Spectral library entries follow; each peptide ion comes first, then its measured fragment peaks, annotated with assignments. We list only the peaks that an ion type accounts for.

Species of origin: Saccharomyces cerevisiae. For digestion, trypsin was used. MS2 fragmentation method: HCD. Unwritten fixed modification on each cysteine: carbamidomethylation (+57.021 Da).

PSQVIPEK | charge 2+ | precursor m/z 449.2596
```text
84.045:12 (immonium E-H2O)
84.081:21 (immonium K-NH3)
86.097:100 (immonium L/I)
101.072:12 (immonium Q)
102.056:5 (immonium E)
129.103:47 (y1-H2O)
130.087:14 (y1-NH3)
147.114:24 (y1)
157.099:10 (a2)
313.154:6 (b3)
315.169:7 (internal-SQV)
373.212:27 (y3)
412.223:8 (b4)
800.458:5 (y7)
```
Match confidence: very strong

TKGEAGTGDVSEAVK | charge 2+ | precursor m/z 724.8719
```text
129.103:100 (y1-H2O)
130.087:8 (y1-NH3)
147.114:21 (y1)
212.141:15 (b2-H2O)
230.152:43 (b2)
246.184:13 (y2)
269.164:5 (b3-H2O)
287.174:7 (b3)
317.222:11 (y3)
343.165:9 (b8-NH3++)
388.223:5 (a4)
416.218:15 (b4)
446.265:7 (y4)
487.256:11 (b5)
533.298:11 (y5)
544.278:4 (b6)
632.368:15 (y6)
645.327:5 (b7)
674.348:24 (y14++)
715.867:25 (precursor-H2O++)
804.418:17 (y8)
817.376:7 (b9)
905.466:9 (y9)
916.446:4 (b10)
962.488:40 (y10)
1033.525:38 (y11)
1132.521:6 (b12)
1162.568:8 (y12)
1201.579:7 (y13-H2O)
1203.558:11 (b13)
1219.591:88 (y13)
1302.630:7 (b14)
```
Match confidence: very strong

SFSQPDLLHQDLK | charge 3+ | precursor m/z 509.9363
```text
110.072:5 (immonium H)
120.082:32 (immonium F)
129.103:11 (y1-H2O)
130.087:5 (y1-NH3)
147.114:10 (y1)
185.094:4 (internal-PD-CO)
207.115:100 (a2)
213.089:11 (internal-PD)
216.100:18 (internal-SQ)
235.110:17 (b2)
260.199:21 (y2)
326.175:8 (internal-PDL)
381.156:5 (internal-HQD)
494.241:4 (internal-LHQD)
503.288:5 (y4)
539.804:32 (y9++)
576.320:4 (internal-PDLLH)
594.828:4 (y10-H2O++)
595.324:7 (y10-NH3++)
640.348:16 (y5)
753.432:7 (y6)
866.517:6 (y7)
981.546:5 (y8)
1078.599:27 (y9)
```
Match confidence: very strong

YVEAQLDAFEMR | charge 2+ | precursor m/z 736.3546
```text
101.072:8 (immonium Q)
136.077:53 (immonium Y)
175.121:9 (y1)
200.105:6 (internal-AQ)
229.120:7 (internal-VE)
235.146:100 (a2)
263.142:45 (b2)
300.159:4 (internal-VEA)
306.163:15 (y2)
311.138:13 (internal-EAQ-H2O)
329.149:9 (internal-EAQ)
392.186:21 (b3)
435.206:7 (y3)
463.224:8 (b4)
582.277:12 (y4)
653.314:32 (y5)
768.342:40 (y6)
881.427:42 (y7)
992.464:6 (y8-NH3)
1009.486:29 (y8)
1080.524:39 (y9)
1191.556:7 (y10-H2O)
1209.567:54 (y10)
```
Match confidence: very strong

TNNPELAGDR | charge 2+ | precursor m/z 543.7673
```text
86.098:7 (immonium L/I)
87.056:10 (immonium N)
129.068:10 (internal-AG)
175.122:20 (y1)
188.106:5 (a2)
198.091:5 (b2-H2O)
199.075:10 (b2-NH3)
216.102:62 (b2)
227.106:7 (internal-PE)
229.097:5 (internal-NN)
313.120:9 (b3-NH3)
330.147:12 (b3)
347.174:15 (y3)
379.202:22 (y7++)
418.212:25 (y4)
436.225:4 (y8++)
531.298:27 (y5)
642.332:10 (y6-H2O)
660.343:16 (y6)
757.397:100 (y7)
854.416:4 (y8-NH3)
871.442:34 (y8)
```
Match confidence: very strong

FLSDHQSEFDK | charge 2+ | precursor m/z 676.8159
```text
110.072:10 (immonium H)
120.082:63 (immonium F)
129.103:27 (y1-H2O)
130.087:17 (y1-NH3)
147.114:38 (y1)
233.167:100 (a2)
261.162:30 (b2)
262.142:28 (y2)
409.212:16 (y3)
445.708:20 (y7++)
468.188:9 (internal-SDHQ)
503.222:7 (y8++)
537.733:7 (b9-NH3++)
546.738:54 (y9++)
572.289:8 (a5)
600.282:9 (b5)
603.281:39 (y10++)
625.288:27 (y5)
667.810:18 (precursor-H2O++)
728.341:14 (b6)
736.325:7 (y6-NH3)
753.349:17 (y6)
890.406:23 (y7)
926.407:8 (b8-H2O)
944.419:14 (b8)
1005.433:12 (y8)
1074.454:8 (b9-NH3)
1092.467:74 (y9)
1206.513:15 (b10)
```
Match confidence: very strong